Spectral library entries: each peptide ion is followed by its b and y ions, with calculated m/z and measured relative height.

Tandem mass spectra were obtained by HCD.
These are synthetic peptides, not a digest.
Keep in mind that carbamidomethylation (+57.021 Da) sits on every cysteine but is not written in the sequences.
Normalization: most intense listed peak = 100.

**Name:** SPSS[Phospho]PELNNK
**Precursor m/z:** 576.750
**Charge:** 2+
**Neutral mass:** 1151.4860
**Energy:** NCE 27
mass/charge    I(rel) [%]     assignment
--------------------------------------------
147.113        10             y1
185.092        38             b2
261.156        15             y2
272.124        10             b3
357.693        4              y6^2
375.199        25             y3
439.122        14             b4
484.708        5              y8^2
488.283        19             y4
533.234        100            y9^2
617.325        5              y5
665.218        13             b6
714.378        81             y6
778.302        7              b7
881.376        13             y7
892.345        6              b8
968.408        33             y8
1006.388       3              b9
//

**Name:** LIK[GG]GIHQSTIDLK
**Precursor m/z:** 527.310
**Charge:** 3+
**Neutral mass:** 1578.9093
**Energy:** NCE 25
mass/charge    I(rel) [%]     assignment
--------------------------------------------
147.113        6              y1
227.175        11             b2
260.197        36             y2
375.224        2              y3
388.742        4              b6^2
402.727        1              y7^2
452.772        3              b7^2
469.313        6              b3
471.256        5              y8^2
496.288        2              b8^2
527.798        10             y9^2
546.812        3              b9^2
556.309        15             y10^2
589.356        3              y5
603.354        1              b10^2
639.419        2              b5
660.867        40             b11^2
676.388        7              y6
677.378        100            y11^2
717.409        2              b12^2
733.920        21             y12^2
776.478        3              b6
804.446        5              y7
941.505        1              y8
//

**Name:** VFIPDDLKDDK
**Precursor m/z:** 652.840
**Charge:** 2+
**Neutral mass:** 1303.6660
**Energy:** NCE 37
mass/charge    I(rel) [%]     assignment
--------------------------------------------
147.113        5              y1
247.144        100            b2
262.140        14             y2
360.228        1              b3
377.167        14             y3
473.230        20             y8^2
505.262        17             y4
529.772        1              y9^2
618.346        15             y5
733.373        13             y6
848.400        10             y7
945.452        48             y8
1058.536       5              y9
//

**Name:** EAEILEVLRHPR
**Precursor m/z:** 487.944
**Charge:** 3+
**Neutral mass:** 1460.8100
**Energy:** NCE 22
mass/charge    I(rel) [%]     assignment
--------------------------------------------
201.087        3              b2
330.130        2              b3
339.712        2              y5^2
389.246        7              y6^2
453.767        32             y7^2
510.309        100            y8^2
566.851        36             y9^2
631.372        28             y10^2
666.891        4              y11^2
//

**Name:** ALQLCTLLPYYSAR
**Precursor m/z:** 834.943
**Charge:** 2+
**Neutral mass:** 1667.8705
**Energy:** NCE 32
mass/charge    I(rel) [%]     assignment
--------------------------------------------
175.119        6              y1
185.128        18             b2
246.156        2              y2
313.187        50             b3
333.188        6              y3
426.271        11             b4
496.251        4              y4
586.302        2              b5
659.315        3              y5
687.349        3              b6
756.367        100            y6
800.433        3              b7
869.452        37             y7
982.536        19             y8
1083.583       30             y9
1243.614       42             y10
1356.698       25             y11
1484.757       2              y12
//